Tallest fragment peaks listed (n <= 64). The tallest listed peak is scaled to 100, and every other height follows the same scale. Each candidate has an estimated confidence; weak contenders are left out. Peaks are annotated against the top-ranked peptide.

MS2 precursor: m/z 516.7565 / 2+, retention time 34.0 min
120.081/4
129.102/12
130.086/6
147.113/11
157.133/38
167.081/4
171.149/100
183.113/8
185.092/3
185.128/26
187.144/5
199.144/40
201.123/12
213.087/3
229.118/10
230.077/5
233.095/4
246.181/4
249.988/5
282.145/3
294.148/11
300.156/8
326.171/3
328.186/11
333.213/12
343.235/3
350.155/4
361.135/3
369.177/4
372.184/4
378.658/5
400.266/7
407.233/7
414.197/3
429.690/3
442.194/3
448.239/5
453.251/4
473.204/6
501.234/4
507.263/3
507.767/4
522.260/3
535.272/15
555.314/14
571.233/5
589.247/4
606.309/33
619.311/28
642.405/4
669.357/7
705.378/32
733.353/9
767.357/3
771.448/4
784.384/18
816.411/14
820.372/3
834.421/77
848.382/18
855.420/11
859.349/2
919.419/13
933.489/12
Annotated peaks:
mz,ion
157.13,a2
619.31,y5
185.13,b2
784.38,y7-CH4SO
848.38,y7
555.31,y5-CH4SO
919.42,y8
129.10,y1-H2O
855.42,y8-CH4SO
147.11,y1
294.15,y2
733.35,y6
300.16,b3
669.36,y6-CH4SO
407.23,y3
473.20,int. PDLM(+15.99)
130.09,y1-NH3
282.15,b3-H2O
522.26,y4
414.20,b4
343.24,y3-CH4SO
326.17,int. PDL
Leading candidate: LADNPDLM(+15.99)K, probability 99%
Mods: oxidation on M8
Molecular formula: C43H73N11O16S
Monoisotopic mass: 1031.4957 Da
Bonds covered: 8 of 8
Taxon: Trichoplusia ni
Neutral mass: 1031.498 Da

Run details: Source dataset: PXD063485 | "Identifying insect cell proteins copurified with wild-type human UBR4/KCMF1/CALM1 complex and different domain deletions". Sample species: Trichoplusia ni. The sample: strain: High Five cells; material: purified recombinant human UBR4/KCMF1/CALM1 complex with copurified insect proteins; extract: HisTrap affinity and size-exclusion purification. The digest was prepared with trypsin. Which instrument and fragmentation? Orbitrap Exploris 480 and HCD.